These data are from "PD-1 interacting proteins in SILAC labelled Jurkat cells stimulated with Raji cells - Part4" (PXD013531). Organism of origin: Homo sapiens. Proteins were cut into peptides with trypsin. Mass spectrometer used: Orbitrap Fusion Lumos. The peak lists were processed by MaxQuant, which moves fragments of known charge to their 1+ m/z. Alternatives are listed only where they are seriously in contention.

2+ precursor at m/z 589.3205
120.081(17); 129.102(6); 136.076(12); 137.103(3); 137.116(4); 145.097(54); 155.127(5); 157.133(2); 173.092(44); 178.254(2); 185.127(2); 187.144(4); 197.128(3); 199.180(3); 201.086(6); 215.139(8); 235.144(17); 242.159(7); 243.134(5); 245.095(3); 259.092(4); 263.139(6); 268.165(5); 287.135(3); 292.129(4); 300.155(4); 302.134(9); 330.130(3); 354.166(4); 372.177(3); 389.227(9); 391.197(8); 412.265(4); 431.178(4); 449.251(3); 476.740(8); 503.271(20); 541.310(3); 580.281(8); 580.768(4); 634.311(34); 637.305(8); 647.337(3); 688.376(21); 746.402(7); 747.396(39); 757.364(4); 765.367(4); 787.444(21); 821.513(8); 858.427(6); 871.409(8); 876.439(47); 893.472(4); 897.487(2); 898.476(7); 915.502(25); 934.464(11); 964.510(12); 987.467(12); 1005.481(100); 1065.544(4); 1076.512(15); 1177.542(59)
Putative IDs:
* VYQVFESVAK[+8.0142] 0.99
Modified residues: a heavy SILAC label on K10 | Precursor error: -0.5 ppm | Matched intensity: 21% | Cleavages seen: 6 of 9 | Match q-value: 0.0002 | Source protein: 2-methoxy-6-polyprenyl-1,4-benzoquinol methylase, mitochondrial (COQ5, Q5HYK3) | Taxon: Homo sapiens | Observed mass: 1176.626 Da | Order not shown by the fragments: V1-Y2, S7-A9
Annotation: 120.08 imm. F, 136.08 imm. Y, 137.12 y1-H2O, 155.13 y1, 235.14 a2, 263.14 b2, 391.20 b3, 412.27 y4, 449.25 y8-H2O²⁺, 541.31 y5, 688.38 y6, 787.44 y7, 897.49 y8-H2O, 898.48 y8-NH3, 915.50 y8, 934.46 b8-H2O